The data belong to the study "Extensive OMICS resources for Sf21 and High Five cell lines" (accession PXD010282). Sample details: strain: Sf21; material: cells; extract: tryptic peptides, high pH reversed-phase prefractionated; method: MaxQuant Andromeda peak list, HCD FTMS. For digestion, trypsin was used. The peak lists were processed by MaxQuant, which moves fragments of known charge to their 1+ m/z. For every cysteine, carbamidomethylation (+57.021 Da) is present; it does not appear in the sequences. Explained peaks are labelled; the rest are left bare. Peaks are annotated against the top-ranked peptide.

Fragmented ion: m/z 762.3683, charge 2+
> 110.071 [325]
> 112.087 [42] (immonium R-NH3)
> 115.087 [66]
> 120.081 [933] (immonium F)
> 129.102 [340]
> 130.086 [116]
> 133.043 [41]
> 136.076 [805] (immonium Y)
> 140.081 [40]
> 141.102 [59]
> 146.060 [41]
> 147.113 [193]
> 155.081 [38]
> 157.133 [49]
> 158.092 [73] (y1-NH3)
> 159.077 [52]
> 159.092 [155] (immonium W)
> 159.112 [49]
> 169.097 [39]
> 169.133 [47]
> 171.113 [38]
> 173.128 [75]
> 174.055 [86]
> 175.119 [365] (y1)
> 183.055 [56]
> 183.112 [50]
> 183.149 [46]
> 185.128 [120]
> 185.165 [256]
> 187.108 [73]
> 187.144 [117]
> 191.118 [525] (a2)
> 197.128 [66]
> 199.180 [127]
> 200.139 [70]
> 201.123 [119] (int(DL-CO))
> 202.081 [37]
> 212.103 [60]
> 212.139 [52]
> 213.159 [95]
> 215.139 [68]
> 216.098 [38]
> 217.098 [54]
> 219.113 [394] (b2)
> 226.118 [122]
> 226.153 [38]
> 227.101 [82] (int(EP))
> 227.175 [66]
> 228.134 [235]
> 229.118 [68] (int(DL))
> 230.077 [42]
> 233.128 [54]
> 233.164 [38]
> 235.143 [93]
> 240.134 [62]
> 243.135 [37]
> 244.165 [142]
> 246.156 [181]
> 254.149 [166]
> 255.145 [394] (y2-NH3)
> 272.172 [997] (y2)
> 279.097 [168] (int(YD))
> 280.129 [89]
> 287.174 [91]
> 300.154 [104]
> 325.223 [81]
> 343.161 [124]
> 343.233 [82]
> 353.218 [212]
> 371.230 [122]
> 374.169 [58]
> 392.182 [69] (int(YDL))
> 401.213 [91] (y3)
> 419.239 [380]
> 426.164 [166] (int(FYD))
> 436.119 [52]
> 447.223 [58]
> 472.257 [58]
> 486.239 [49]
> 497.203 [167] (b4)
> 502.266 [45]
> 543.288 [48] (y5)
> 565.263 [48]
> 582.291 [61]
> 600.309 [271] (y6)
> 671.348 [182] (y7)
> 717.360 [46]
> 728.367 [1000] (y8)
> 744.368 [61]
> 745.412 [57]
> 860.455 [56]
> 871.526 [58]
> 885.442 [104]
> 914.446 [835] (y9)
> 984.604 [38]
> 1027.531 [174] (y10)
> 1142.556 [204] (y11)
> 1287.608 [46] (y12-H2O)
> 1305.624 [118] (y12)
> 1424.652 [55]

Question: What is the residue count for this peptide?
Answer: 14 residues long.

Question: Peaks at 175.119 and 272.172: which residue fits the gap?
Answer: The residue matching the gap of 97.053 is proline (P), residue mass 97.053.

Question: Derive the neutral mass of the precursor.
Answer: 1522.722 Da, i.e. (m/z − 1.00728) × 2.

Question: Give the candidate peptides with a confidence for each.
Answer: AFYDLWGAGAAEPR
Estimated confidence: 99%
Also possible: none found